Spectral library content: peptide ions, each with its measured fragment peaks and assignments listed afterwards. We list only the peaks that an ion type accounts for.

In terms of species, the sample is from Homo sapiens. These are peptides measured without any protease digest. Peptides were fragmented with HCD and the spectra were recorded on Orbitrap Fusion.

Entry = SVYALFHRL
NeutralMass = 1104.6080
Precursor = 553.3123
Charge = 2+
m/z, Intensität, Zuordnung
86.096, 55.6, immonium L/I
110.071, 27.1, immonium H
112.087, 5.3, immonium R-NH3
114.091, 7.7, y(1)-H2O+
120.081, 14.1, immonium F
132.102, 13.4, y(1)+
136.076, 92.5, immonium Y
159.113, 100.0, a(2)+
187.108, 26.9, b(2)+
207.113, 17.4, YA-CO internal
235.108, 20.7, YA internal
271.177, 6.4, y(2)-NH3+
285.135, 8.5, FH internal
288.203, 10.0, y(2)+
343.211, 6.5, y(5)++
348.192, 5.3, YAL internal
350.171, 17.3, b(3)+
378.730, 6.3, y(6)++
408.236, 8.9, y(3)-NH3+
421.209, 8.4, b(4)+
425.262, 24.9, y(3)+
460.261, 23.7, y(7)++
555.305, 4.4, y(4)-NH3+
572.331, 62.4, y(4)+
685.414, 48.1, y(5)+
756.451, 57.0, y(6)+
919.514, 74.1, y(7)+
Confidence in the match: very high

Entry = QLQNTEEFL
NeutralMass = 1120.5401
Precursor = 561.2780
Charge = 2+
m/z, Intensität, Zuordnung
84.045, 10.1, immonium E-H2O
86.097, 36.4, immonium L/I
101.071, 6.3, a(1)+
102.055, 11.5, immonium E
120.081, 100.0, immonium F
132.103, 24.9, y(1)+
214.156, 3.4, a(2)+
216.099, 2.3, NT internal
224.141, 3.6, b(2)-H2O+
225.125, 2.0, b(2)-NH3+
241.084, 2.4, EE-H2O internal
242.152, 3.7, b(2)+
243.110, 2.6, QN internal
259.094, 2.7, EE internal
279.172, 28.6, y(2)+
352.201, 3.4, b(3)-H2O+
353.184, 3.9, b(3)-NH3+
370.211, 4.3, b(3)+
408.217, 2.3, y(3)+
456.261, 2.1, a(4)+
484.256, 2.1, b(4)+
552.278, 3.5, precursor-H2O++
567.295, 4.0, b(5)-H2O+
568.279, 4.4, b(5)-NH3+
585.303, 3.1, b(5)+
696.337, 4.5, b(6)-H2O+
697.326, 2.9, b(6)-NH3+
714.347, 7.5, b(6)+
825.380, 11.2, b(7)-H2O+
826.369, 10.9, b(7)-NH3+
843.391, 50.1, b(7)+
972.450, 4.1, b(8)-H2O+
973.439, 6.1, b(8)-NH3+
990.461, 17.0, b(8)+
Confidence in the match: very high